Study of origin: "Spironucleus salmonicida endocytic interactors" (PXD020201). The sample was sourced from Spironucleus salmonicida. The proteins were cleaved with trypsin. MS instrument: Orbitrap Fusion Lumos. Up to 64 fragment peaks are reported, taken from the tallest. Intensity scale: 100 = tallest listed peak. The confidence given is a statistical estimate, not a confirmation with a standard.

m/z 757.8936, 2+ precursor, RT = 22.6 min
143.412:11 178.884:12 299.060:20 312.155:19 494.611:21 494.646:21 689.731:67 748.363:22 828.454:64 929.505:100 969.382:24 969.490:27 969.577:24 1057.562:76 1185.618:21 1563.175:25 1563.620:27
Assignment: ETVQQTAPLGDSLR
Posterior probability: 0.90
PTMs: none; Formula: C63H107N19O24; Monoisotopic mass: 1513.7736 Da; Mass error: -0.7 ppm; Backbone bonds with an ion: 4 of 13; Measured neutral mass: 1513.773 Da; Stretches of unproven order: E1-V3, A7-R14
What each peak is: 828.454 y8 | 929.505 y9 | 1057.562 y10 | 1185.618 y11 | 312.155 b3-18